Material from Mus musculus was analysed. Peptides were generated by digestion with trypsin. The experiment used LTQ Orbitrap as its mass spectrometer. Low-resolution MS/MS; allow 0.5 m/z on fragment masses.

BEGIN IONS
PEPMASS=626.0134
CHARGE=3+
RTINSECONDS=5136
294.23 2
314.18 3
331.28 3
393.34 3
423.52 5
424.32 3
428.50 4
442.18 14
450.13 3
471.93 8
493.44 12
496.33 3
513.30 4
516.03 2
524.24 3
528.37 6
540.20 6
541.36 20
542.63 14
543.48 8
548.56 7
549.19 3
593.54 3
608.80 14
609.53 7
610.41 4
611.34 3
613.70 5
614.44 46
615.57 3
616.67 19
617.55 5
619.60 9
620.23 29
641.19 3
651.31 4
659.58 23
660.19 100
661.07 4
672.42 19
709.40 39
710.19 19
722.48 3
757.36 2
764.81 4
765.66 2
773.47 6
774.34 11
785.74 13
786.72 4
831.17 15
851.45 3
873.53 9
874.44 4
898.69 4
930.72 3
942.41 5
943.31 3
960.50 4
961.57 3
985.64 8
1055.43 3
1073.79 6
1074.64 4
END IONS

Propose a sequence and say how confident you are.
QSDQVSFVSLIEDLK[Label:13C(6)]R[Label:13C(6)]
Confidence in the match: 99%
Also possible: none

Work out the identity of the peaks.
428.50 -> y3, 672.42 -> y5, 785.74 -> y6, 898.69 -> y7, 985.64 -> y8, 493.44 -> y8^2, 616.67 -> y10^2, 660.19 -> y11^2, 709.40 -> y12^2, 831.17 -> y14^2, 331.28 -> b3, 442.18 -> b4-17, 541.36 -> b5-17, 774.34 -> b7-18, 873.53 -> b8-18, 620.23 -> prec-18^3, 786.72 -> y6 iso1, 874.44 -> b8-18 iso1

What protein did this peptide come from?
Kinectin (Ktn1, Q61595), residues 789 to 804.